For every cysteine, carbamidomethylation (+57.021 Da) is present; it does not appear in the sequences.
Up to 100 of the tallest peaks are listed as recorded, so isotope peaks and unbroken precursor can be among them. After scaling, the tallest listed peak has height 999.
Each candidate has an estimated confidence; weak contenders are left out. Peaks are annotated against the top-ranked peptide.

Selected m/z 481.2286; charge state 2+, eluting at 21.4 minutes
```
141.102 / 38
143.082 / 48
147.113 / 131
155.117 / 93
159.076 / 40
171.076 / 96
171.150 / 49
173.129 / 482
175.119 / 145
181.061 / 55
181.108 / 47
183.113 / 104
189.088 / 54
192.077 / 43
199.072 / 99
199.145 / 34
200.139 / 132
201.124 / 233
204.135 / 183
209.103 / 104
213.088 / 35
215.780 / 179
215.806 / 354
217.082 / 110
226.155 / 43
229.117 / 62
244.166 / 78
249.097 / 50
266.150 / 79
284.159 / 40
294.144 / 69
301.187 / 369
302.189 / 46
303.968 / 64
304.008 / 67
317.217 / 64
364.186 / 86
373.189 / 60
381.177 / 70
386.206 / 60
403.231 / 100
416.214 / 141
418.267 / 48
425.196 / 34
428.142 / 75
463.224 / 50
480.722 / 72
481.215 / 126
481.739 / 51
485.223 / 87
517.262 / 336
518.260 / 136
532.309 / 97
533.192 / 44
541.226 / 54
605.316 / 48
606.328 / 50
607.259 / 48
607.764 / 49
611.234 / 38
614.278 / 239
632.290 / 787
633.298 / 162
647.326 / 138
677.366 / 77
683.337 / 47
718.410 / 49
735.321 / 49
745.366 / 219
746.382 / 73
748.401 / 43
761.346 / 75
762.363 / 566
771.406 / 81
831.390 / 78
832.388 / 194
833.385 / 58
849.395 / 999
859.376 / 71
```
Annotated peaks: 147.113 -> y1, 189.088 -> a2, 199.072 -> b2-H2O, 217.082 -> b2, 226.155 -> y2-H2O, 244.166 -> y2, 284.159 -> y3-NH3, 301.187 -> y3, 302.189 -> y3 M+1, 364.186 -> y7-H2O²⁺, 373.189 -> y7²⁺, 416.214 -> y4, 517.262 -> y5, 518.260 -> y5 M+1, 614.278 -> y6-H2O, 632.290 -> y6, 633.298 -> y6 M+1, 745.366 -> y7
Leading candidate: ESLDTN[+0.9840]GPK
Assignment confidence: 0.99
Also possible: none found
Cleavages seen: 7 of 8 | From protein: A-kinase anchoring protein 12 (AKAP12, A0A3Q1MSB2) | Organism: Bos taurus | Observed mass: 960.443 Da | Order not shown by the fragments: E1-S2

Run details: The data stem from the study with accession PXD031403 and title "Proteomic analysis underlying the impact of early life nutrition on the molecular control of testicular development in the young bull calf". Derived from Bos taurus. Experimental condition: material: testes parenchyma. The proteins underwent trypsin digestion. The fragmentation method was HCD, and the measurements were made on Q Exactive.